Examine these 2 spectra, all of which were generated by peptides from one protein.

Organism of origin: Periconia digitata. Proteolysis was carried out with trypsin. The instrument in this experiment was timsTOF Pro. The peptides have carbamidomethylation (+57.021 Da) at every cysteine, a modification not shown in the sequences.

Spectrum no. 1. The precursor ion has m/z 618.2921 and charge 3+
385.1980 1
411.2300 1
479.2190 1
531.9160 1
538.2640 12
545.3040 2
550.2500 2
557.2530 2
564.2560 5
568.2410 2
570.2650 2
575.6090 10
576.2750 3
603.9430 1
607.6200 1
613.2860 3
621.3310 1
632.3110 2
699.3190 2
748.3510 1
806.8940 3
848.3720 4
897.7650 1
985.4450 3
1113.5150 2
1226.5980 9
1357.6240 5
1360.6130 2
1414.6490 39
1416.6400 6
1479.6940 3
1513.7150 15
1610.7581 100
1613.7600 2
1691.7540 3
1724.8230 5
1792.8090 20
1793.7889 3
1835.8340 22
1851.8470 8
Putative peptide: AGNPVGMIGAHTDSPCLR
Conf.: secure, 99%
Peak assignments:
mz,ion
479.2190,b6-NH3
557.2530,y10(2+)
575.6090,y16(3+)
632.3110,y5
699.3190,y13-NH3(2+)
748.3510,y14-H2O(2+)
848.3720,y7
985.4450,y8
1113.5150,y10
1226.5980,y11
1357.6240,y12
1414.6490,y13
1513.7150,y14
1610.7581,y15
1724.8230,y16

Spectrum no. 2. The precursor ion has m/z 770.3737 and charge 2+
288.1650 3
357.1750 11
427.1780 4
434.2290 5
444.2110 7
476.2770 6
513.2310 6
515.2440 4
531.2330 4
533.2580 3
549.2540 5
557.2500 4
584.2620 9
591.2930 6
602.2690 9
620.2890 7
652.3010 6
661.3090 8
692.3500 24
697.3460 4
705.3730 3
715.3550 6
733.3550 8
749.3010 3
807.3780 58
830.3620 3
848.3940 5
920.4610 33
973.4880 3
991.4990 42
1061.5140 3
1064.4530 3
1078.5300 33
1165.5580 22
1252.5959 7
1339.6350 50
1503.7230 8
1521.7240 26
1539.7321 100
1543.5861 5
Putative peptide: SLSSSSALDTDSTIR
Conf.: secure, 99%
Peak assignments:
mz,ion
357.1750,b4-H2O
444.2110,b5-H2O
476.2770,y4
531.2330,b6-H2O
549.2540,b6
602.2690,b7-H2O
620.2890,b7
661.3090,y13-H2O(2+)
692.3500,y6
705.3730,a8
715.3550,b8-H2O
733.3550,b8
807.3780,y7
848.3940,b9
920.4610,y8
973.4880,y9-H2O
991.4990,y9
1061.5140,y10-NH3
1064.4530,b11
1078.5300,y10
1165.5580,y11
1252.5959,y12
1339.6350,y13
1539.7321,precursor

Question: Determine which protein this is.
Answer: aspartyl aminopeptidase (PDIGIT_LOCUS10886, A0A9W4UKC7).

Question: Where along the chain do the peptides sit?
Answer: AGNPVGMIGAHTDSPCLR (113-130), SLSSSSALDTDSTIR (316-330).

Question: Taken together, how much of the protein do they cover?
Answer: In residues: 33 of 540, or 6%.